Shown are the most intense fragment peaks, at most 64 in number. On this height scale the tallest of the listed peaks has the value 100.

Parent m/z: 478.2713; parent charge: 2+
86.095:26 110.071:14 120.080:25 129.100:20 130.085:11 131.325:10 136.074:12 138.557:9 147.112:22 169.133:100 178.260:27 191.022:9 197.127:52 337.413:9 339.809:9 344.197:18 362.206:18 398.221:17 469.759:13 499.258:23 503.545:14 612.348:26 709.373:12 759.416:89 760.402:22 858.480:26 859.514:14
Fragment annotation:
y1 +K 147.11
y3 +SQ 362.21
y4 +H 499.26
y5 +I 612.35
y6 +F 759.42
y7 +V 858.48
b2 +PV 197.13
b3 +F 344.20
y1-H2O 129.10
y1-NH3 130.09
a2 169.13
prec-NH3 2+ 469.76
internal FIH 398.22
L/I immonium 86.10
H immonium 110.07
F immonium 120.08
Proposed peptides:
- PVFIHSQK	99%
Elemental formula: C45H70N12O11
Monoisotopic mass: 954.5287 Da
Precursor mass error: -0.7 ppm
Matched intensity: 77%
Backbone bonds with an ion: 6 of 7

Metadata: The sample: organism: Saccharomyces cerevisiae. Digestion: trypsin. Fragmentation was carried out by HCD.